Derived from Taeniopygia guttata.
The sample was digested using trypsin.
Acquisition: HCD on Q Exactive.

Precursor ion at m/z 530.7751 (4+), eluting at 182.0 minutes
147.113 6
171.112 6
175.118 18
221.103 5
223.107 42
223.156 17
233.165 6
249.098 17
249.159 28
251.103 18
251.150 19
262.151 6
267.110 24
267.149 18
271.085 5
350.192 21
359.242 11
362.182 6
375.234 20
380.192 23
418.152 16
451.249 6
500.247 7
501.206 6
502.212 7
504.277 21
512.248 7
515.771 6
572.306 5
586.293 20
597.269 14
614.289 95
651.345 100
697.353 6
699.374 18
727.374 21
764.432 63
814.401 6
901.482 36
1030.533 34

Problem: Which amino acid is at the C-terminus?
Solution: R, that is, arginine.

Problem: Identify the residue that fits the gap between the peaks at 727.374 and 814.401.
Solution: Peak-to-peak difference 87.027; matches serine (S), residue mass 87.032.

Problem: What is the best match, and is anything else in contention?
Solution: LDRDNLSYIEHIFEISR
Estimated confidence: very strong, 99%
Runners-up: -

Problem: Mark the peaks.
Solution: {"y_5+": 651.345, "b_5+": 614.289, "y_6+": 764.432, "internal SY-CO": 223.107, "y_7+": 901.482, "y_8+": 1030.533, "internal EH": 267.110, "internal IEH": 380.192, "b_6+": 727.374, "y_4+": 504.277, "a_5+": 586.293, "y_3+": 375.234, "internal HI": 251.150, "a_6+": 699.374, "y_1+": 175.118, "internal SY": 251.103, "internal EH-H2O": 249.098, "internal HI-CO": 223.156, "b_5-NH3+": 597.269, "b_4+": 500.247, "y_8++": 515.771, "y_2+": 262.151, "y_7++": 451.249, "internal IEH-H2O": 362.182, "y_11++": 697.353, "internal DRDN": 501.206, "b_7+": 814.401, "y_9++": 572.306}